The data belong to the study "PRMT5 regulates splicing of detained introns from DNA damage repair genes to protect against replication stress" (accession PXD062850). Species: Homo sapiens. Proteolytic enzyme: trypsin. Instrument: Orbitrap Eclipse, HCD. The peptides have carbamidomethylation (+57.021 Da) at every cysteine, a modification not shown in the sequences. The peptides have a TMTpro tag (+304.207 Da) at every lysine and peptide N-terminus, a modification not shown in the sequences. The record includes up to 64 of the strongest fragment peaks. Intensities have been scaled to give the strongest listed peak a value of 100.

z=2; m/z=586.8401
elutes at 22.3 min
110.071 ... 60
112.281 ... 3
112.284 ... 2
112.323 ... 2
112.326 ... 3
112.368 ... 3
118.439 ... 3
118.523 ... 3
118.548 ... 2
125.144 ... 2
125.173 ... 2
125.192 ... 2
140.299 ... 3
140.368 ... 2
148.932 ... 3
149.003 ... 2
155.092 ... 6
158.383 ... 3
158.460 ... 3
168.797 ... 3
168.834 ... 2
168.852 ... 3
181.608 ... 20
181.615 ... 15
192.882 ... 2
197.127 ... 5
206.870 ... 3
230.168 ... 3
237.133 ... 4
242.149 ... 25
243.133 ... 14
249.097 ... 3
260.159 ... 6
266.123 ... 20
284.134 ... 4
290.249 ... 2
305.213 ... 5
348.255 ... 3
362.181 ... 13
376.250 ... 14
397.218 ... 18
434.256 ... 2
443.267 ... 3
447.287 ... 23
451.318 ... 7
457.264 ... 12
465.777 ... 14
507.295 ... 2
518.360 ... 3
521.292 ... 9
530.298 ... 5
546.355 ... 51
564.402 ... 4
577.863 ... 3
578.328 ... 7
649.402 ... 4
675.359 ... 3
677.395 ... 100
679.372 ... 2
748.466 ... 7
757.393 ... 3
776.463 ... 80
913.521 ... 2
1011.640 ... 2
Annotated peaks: 260.159 (y2 +QL) | 397.218 (y3 +H) | 376.250 (b1 +A) | 447.287 (b2 +A) | 546.355 (b3 +V) | 677.395 (b4 +M) | 776.463 (b5 +V) | 913.521 (b6 +H) | 457.264 (b6(2+)) | 521.292 (b7(2+) +Q) | 242.149 (y2-18) | 243.133 (y2-17) | 348.255 (a1) | 518.360 (a3) | 649.402 (a4) | 748.466 (a5) | 578.328 (precursor-17(2+)) | 237.133 (internal-VH) | 266.123 (internal-HQ) | 110.071 (imm H) | 305.213 (tag ion)
Interpretation: AAVMVHQL
Certainty: 99%
PTMs: only the fixed ones | Chemical formula: C46[13C]7H90N12[15N]2O13S | Theoretical neutral mass: 1171.6708 Da | Precursor mass error: -4.4 ppm | Share of listed intensity explained: 72% | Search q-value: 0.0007 | Protein match: Catenin beta-1 (CTNNB1, P35222) | Stretches of unproven order: none